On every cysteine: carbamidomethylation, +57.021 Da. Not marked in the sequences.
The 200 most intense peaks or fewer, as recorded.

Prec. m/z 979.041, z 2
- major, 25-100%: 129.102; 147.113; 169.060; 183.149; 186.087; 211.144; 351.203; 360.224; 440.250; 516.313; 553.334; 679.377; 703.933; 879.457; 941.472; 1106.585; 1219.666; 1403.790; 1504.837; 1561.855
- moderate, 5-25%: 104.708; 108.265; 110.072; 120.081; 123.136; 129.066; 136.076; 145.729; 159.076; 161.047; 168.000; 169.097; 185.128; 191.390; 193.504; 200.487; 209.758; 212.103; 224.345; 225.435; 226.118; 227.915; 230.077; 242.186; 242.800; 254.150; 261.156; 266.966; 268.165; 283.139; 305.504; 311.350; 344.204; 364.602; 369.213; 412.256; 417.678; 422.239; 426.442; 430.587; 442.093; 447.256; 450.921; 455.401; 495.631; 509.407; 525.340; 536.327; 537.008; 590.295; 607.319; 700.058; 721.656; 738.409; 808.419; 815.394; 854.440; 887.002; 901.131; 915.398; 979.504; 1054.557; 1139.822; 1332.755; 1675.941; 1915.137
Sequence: GQPLGTAIINLAEYGVVNK
P(correct): 0.99
Monoisotopic mass: 1956.0680 Da; Cleavages seen: 15 of 18; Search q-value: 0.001; Stretches of unproven order: G1-Q2, N10-L11, G15-V16
Peak annotations: 147.113 y1, 261.156 y2, 360.224 y3, 516.313 y5, 679.377 y6, 808.419 y7, 879.457 y8, 1106.585 y10, 1219.666 y11, 1332.755 y12, 1403.790 y13, 1504.837 y14, 1561.855 y15, 186.087 b2, 283.139 b3, 738.409 b8, 129.102 y1-18, 169.060 b2-17, 607.319 b7-18, 159.076 int. GT, 183.149 int. PL-28, 185.128 int. AI, 211.144 int. PL, 226.118 int. QP, 268.165 int. PLG, 369.213 int. PLGT, 412.256 int. AIIN, 440.250 int. PLGTA, 553.334 int. PLGTAI, 136.076 Y immonium

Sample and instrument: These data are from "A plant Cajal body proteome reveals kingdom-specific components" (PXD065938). Origin (species): Nicotiana benthamiana. Sample details: material: leaf; extract: streptavidin-enriched biotinylated proteins; treatment: biotin labelling; method: Q Exactive HF, top7; pooled peak list. The peptides result from digestion with trypsin. Processing: isotope clusters collapsed and converted to charge 1; other peaks left as measured.